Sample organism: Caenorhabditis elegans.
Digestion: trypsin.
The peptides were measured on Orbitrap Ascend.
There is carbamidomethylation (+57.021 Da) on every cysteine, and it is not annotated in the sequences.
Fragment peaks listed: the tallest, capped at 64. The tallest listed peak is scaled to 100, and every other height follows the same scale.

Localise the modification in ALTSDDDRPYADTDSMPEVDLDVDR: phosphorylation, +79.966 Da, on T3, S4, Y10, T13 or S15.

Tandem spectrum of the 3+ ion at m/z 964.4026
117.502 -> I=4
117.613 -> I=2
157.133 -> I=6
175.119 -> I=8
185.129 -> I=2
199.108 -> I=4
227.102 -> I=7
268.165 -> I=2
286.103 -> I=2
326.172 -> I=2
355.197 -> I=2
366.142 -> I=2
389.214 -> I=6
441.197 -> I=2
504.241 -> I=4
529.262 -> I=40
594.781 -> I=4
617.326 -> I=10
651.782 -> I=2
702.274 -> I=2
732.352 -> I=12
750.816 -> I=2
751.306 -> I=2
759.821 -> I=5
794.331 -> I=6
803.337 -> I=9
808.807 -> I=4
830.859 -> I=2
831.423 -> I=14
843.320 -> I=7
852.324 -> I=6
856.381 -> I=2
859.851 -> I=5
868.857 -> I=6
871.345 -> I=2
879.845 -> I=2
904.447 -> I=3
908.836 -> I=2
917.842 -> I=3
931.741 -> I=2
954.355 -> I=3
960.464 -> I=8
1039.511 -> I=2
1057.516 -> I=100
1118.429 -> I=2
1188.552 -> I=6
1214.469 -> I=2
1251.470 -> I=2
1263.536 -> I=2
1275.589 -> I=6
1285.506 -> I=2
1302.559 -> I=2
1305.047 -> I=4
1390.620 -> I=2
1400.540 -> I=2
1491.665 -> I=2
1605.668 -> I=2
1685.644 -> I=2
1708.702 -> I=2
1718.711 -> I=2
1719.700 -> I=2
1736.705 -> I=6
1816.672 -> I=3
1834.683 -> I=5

T3, not S4, is consistent with b_3 at 366.142 and y_22(2+) at 1263.536. Modification at T3 explains b_3 at 366.142, b_8 at 954.355 and y_22(2+) at 1263.536; modification at Y10 does not. Modification at T3 explains b_8 at 954.355, y_22(2+) at 1263.536 and b_12 at 1400.540; modification at T13 does not. So it is T3: ALT[+79.9663]SDDDRPYADTDSMPEVDLDVDR.

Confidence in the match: good
Assigned peaks: y_1 at 175.119 | y_3 at 389.214 | y_4 at 504.241 | y_5 at 617.326 | y_6 at 732.352 | y_7 at 831.423 | y_8 at 960.464 | y_9 at 1057.516 | y_9(2+) at 529.262 | y_10 at 1188.552 | y_10(2+) at 594.781 | y_11 at 1275.589 | y_12 at 1390.620 | y_13 at 1491.665 | y_22(2+) at 1263.536 | b_2 at 185.129 | b_3 at 366.142 | b_8 at 954.355 | b_10 at 1214.469 | b_11 at 1285.506 | b_12 at 1400.540 | b_14(2+) at 808.807 | b_15(2+) at 852.324 | b_16 at 1834.683 | b_16(2+) at 917.842 | y_9-H2O at 1039.511 | y_15-NH3(2+) at 830.859 | y_23-H3PO4(2+) at 1305.047 | b_3-H3PO4 at 268.165 | b_4-H3PO4 at 355.197 | b_8-H3PO4 at 856.381 | b_12-H3PO4 at 1302.559 | b_12-H3PO4(2+) at 651.782 | b_14-H3PO4(2+) at 759.821 | b_15-H3PO4 at 1605.668 | b_15-H2O at 1685.644 | b_15-H3PO4(2+) at 803.337 | b_15-H2O(2+) at 843.320 | b_16-H3PO4 at 1736.705 | b_16-H2O at 1816.672 | b_16-H3PO4(2+) at 868.857 | b_16-H2O(2+) at 908.836 | a_2 at 157.133 | p-H3PO4(3+) at 931.741 | internal PE-CO at 199.108 | internal PE at 227.102 | internal PEV at 326.172 | internal PEVD at 441.197